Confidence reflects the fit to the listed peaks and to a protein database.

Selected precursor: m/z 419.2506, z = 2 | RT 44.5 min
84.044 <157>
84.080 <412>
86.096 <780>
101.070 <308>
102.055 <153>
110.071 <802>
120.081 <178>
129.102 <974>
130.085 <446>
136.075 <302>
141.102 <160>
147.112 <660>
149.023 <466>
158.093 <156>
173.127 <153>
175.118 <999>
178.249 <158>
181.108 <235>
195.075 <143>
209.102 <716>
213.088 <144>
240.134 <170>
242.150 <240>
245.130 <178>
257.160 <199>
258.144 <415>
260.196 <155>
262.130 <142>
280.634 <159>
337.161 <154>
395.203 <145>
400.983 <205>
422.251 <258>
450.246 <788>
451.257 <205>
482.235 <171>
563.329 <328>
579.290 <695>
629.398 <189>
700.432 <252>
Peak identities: y1 147.11, y6 629.40, y7 700.43, b2 209.10, b4 337.16, b5 450.25, b6 563.33, y1-H2O 129.10, y1-NH3 130.09, y2-H2O 257.16, y2-NH3 258.14, b3-H2O 262.13, a2 181.11, a5 422.25, internal LQ 242.15, Imm-Q-NH3 84.04, Imm-K-NH3 84.08, Imm-L/I 86.10, Imm-Q 101.07, Imm-H 110.07
Match: HAAGILQK (99%)
Modifications: none
Elemental formula: C37H64N12O10
Mass error: -0.2 ppm
Bonds covered: 6 of 7
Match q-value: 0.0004
Measured neutral mass: 836.487 Da

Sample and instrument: Recorded for this sample: organism: Saccharomyces cerevisiae. Digestion enzyme: trypsin. Fragmented by HCD.